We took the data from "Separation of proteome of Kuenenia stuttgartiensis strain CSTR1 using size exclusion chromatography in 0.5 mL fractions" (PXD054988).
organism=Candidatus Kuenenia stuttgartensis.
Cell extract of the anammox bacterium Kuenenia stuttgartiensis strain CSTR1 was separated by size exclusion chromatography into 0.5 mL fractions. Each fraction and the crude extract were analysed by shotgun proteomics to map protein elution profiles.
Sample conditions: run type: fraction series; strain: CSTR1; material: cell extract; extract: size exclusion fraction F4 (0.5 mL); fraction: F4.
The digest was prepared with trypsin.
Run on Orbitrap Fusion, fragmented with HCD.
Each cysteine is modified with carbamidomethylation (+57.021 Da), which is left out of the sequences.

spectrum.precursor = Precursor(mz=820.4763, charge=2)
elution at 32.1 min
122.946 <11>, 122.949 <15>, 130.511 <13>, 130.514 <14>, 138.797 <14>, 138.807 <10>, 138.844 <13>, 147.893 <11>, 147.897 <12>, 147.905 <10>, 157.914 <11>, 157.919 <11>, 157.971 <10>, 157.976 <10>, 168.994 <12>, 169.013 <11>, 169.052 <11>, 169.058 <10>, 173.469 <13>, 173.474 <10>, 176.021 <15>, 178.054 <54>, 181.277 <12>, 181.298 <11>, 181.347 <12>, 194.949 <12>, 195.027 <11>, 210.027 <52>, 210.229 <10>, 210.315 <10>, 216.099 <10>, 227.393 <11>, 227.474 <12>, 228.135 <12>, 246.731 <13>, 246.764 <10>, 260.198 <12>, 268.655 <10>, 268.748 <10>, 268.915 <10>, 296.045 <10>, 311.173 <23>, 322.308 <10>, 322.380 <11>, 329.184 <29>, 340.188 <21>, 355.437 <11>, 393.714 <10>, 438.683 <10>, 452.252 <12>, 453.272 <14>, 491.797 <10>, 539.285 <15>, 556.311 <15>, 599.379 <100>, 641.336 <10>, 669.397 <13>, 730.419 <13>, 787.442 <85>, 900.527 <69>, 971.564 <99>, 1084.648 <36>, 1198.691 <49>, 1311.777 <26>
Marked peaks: 260.198 (y2 +IK), 599.379 (y5 +PLE), 730.419 (y6 +M), 787.442 (y7 +G), 900.527 (y8 +I), 971.564 (y9 +A), 1084.648 (y10 +L), 1198.691 (y11 +N), 1311.777 (y12 +L), 329.184 (b3 +LSQ), 556.311 (b5 +LN), 669.397 (b6 +L), 311.173 (b3-H2O), 539.285 (b5-NH3), 216.099 (internal SQ), 228.135 (internal LN), 340.188 (internal PLE), 453.272 (internal PLEI)
Match: LSQLNLAIGMPLEIK (confidence 0.99)
Calculated mass: 1638.9379 Da
Precursor mass error: +0.1 ppm
Explained intensity: 52%
Protein: DNA-directed RNA polymerase subunit alpha (rpoA, Q1Q168)
Protein positions: 317-331
Taxon: Kuenenia stuttgartiensis
Residues whose order the peaks leave open: L1-Q3, P11-E13, I14-K15